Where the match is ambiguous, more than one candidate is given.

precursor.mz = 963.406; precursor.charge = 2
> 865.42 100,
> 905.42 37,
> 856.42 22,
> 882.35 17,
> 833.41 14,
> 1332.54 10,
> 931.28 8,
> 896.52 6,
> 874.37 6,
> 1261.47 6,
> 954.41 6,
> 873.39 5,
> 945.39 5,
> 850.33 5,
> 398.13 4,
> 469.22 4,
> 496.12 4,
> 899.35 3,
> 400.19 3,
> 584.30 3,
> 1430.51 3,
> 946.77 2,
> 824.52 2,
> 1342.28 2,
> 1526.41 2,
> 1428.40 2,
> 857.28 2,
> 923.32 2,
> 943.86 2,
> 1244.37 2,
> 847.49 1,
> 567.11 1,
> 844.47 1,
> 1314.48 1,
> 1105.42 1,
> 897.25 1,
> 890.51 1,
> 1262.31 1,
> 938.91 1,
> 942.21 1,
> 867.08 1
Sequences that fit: no confident match
Precursor neutral mass: 1924.797 Da

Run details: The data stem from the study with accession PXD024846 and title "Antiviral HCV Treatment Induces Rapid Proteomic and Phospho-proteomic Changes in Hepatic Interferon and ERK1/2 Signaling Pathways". The analysed material came from Homo sapiens. Experimental condition: material: liver biopsy; clinical group: chronic hepatitis C virus infection; treatment: before and after direct-acting antiviral therapy mixed in TMT plex. Instrument of acquisition: Orbitrap Fusion. Fragment tolerance: 0.5 m/z.